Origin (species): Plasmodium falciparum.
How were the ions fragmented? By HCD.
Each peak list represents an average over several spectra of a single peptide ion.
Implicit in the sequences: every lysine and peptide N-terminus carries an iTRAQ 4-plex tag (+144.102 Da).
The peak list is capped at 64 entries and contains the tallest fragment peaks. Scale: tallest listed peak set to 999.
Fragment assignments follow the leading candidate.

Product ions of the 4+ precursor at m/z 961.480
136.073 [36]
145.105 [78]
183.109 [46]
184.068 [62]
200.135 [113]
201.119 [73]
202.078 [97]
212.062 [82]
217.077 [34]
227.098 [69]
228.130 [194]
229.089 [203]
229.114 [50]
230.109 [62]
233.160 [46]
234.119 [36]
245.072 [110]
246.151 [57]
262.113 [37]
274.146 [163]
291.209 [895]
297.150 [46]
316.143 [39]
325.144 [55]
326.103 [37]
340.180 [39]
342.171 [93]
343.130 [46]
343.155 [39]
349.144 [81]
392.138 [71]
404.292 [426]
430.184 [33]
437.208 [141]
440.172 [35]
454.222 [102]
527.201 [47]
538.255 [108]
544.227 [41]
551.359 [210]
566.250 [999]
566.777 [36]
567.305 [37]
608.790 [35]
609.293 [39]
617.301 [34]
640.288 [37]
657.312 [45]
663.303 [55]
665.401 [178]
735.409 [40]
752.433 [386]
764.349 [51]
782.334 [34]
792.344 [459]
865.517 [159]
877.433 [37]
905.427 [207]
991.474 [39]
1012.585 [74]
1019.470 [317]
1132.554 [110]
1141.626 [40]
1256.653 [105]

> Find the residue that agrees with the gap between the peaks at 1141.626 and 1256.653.
They sit 115.027 apart, and that matches aspartate (D) (residue mass 115.027).

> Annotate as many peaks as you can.
y1 (291.21), y2 (404.29), y3 (551.36), y4 (665.40), y5 (752.43), y6 (865.52), y7 (1012.59), y8 (1141.63), y9 (1256.65), b1 (274.15), b2 (437.21), b3 (566.25), b4 (663.30), b5 (792.34), b6 (905.43), b7 (1019.47), b8 (1132.55), y5-NH3 (735.41), a1 (246.15), a3 (538.26), a5 (764.35), a6 (877.43), a7 (991.47), int(IS-H2O) (183.11), int(SN-H2O) (184.07), int(LN-CO) (200.14), int(IS) (201.12), int(SN) (202.08), int(DE-CO) (217.08), int(EP) (227.10), int(LN) (228.13), int(NN) (229.09), int(DI) (229.11), int(TQ) (230.11), int(NF-CO) (234.12), int(DE) (245.07), int(NF) (262.11), int(ISD) (316.14), int(PEL) (340.18), int(NNI) (342.17), int(NNN) (343.13), int(DIN) (343.16), int(SNF) (349.14), int(DEF) (392.14), int(NISD) (430.18), int(PELN) (454.22), int(PELNI) (567.31), imm. Y (136.07), tag ion (145.11)

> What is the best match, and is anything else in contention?
1. EYEPELNITQNNNNISDINNIDEFLSNFIK (99%)